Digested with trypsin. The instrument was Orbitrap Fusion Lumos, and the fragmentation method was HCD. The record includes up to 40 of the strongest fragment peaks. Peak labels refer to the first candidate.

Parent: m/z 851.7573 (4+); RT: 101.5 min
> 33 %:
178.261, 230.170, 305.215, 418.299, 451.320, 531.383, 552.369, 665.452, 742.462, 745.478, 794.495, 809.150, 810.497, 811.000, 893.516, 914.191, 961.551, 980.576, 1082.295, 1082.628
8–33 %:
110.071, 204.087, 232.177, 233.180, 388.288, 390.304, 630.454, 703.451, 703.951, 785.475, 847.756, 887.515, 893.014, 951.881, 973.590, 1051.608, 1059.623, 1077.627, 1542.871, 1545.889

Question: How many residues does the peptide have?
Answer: Residues: 18.

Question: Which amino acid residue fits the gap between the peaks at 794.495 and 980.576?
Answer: Peak-to-peak difference 186.081; matches tryptophan (W), residue mass 186.079.

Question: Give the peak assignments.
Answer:
451.32,y1 +K(+304.21)
552.37,y2 +T
665.45,y3 +I
794.50,y4 +E
980.58,y5 +W
1051.61,y6 +A
742.46,y7 2+ +K(+304.21)
893.01,y9 2+ +WD
418.30,b1 +(+304.21)-I
531.38,b2 +L
630.45,b3 +V
745.48,b4 +D
973.59,b6 +VE
703.45,b7 2+ +K(+304.21)
810.50,b9 2+ +VD
390.30,a1
305.22,tag ion
703.95,b7 2+ isotope
811.00,b9 2+ isotope
893.52,y9 2+ isotope

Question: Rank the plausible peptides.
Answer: (+304.21)-ILVDVEK(+304.21)VDWDK(+304.21)AWEITK(+304.21) (high, 99%)

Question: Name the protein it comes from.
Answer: Glycogen phosphorylase, brain form (Pygb, Q8CI94), residues 353 to 370.